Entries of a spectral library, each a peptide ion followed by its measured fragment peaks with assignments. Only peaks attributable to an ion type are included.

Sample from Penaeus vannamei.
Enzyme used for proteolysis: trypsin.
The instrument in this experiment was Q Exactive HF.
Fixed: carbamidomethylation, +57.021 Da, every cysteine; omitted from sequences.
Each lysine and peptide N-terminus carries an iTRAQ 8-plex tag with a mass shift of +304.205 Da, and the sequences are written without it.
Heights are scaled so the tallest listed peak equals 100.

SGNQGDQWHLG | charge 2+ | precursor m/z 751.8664
```
    110.071 100 = Imm-H
    159.091 42 = Imm-W
    223.154 8 = internal-HL-28
    251.150 21 = internal-HL
    305.208 15 = intact tag
    326.181 27 = y3
    392.238 9 = b1
    563.303 6 = b3
    657.805 14 = b9(2+)
    691.360 7 = b4
    863.408 28 = b6
    991.467 45 = b7
    1149.546 11 = a8
    1177.544 29 = b8
```
Conf.: almost certain